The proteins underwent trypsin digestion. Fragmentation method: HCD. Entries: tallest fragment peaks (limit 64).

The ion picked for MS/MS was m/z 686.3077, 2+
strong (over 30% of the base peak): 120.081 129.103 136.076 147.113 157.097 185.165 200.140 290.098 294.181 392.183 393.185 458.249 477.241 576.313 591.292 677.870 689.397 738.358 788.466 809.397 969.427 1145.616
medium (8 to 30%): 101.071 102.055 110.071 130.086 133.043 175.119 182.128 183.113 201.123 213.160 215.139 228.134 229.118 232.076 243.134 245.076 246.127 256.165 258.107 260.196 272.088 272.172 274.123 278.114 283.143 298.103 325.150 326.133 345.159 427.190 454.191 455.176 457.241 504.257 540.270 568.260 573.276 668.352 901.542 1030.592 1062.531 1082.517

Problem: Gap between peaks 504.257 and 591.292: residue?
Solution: Taking the difference yields 87.035, in agreement with serine (S), residue mass 87.032.

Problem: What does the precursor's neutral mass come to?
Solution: Using (m/z − 1.00728) × 2, the mass is 1370.601 Da.

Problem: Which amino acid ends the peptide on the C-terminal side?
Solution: Arginine, R.

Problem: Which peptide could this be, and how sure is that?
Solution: SSDLC(+57.02)AFSTMPR (confidence 0.99)

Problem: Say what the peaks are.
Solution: 120.081: imm F, 133.043: imm C(cam), 175.119: y1, 272.088: b3-H2O, 272.172: y2, 290.098: b3, 345.159: LC(+57.02)A internal, 504.257: y4, 573.276: y5-H2O, 591.292: y5, 738.358: y6, 809.397: y7, 969.427: y8, 1082.517: y9

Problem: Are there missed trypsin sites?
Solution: None.

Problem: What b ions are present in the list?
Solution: b3.

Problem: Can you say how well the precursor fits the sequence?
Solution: Calculated m/z 686.3052 implies an error of +3.6 ppm.

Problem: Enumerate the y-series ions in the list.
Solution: y1, y2, y4, y5, y6, y7, y8 and y9.